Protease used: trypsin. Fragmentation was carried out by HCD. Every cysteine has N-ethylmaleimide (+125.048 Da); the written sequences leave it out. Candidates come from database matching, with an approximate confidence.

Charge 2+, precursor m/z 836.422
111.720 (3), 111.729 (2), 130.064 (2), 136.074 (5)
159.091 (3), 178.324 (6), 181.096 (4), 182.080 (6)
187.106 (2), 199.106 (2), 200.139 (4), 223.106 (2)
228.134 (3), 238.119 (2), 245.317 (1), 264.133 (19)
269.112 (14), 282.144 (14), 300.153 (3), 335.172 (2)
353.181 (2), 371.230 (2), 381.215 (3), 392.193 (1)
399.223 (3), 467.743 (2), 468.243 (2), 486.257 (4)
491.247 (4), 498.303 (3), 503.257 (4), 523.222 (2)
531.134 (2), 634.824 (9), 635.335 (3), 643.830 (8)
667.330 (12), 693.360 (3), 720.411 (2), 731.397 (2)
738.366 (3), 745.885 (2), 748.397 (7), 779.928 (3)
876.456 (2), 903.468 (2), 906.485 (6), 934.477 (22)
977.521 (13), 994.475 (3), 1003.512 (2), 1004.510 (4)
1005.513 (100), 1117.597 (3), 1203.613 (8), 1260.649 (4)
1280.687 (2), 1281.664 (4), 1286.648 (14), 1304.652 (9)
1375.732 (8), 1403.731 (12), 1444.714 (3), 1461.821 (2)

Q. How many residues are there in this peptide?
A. It contains 14 residues.

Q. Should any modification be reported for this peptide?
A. No reportable modification.

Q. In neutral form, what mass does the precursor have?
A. Neutral mass: 1670.829 Da; formula: (m/z − 1.00728) × 2.

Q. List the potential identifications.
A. RLVESYWAPTTVSY [99%]

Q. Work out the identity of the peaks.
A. 182.080: y1, 269.112: y2, 667.330: y6, 738.366: y7, 498.303: b4, 748.397: b6, 934.477: b7, 467.743: b7++, 1005.513: b8, 503.257: b8++, 1203.613: b10, 1304.652: b11, 1403.731: b12, 745.885: b13++, 1286.648: b11-H2O, 643.830: b11-H2O++, 693.360: b12-H2O++, 906.485: a7, 977.521: a8, 1375.732: a12, 181.096: internal-PT-H2O, 187.106: internal-VS, 199.106: internal-PT, 282.144: internal-PTT-H2O, 300.153: internal-PTT, 399.223: internal-PTTV, 486.257: internal-PTTVS, 136.074: immonium Y, 159.091: immonium W

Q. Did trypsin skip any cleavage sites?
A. 1 missed: after R1.

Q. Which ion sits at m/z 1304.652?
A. The signal at m/z 1304.652 corresponds to b11, namely the first 11 residues (RLVESYWAPTT), charge 1+.

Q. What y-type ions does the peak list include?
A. y1, y2, y6 and y7.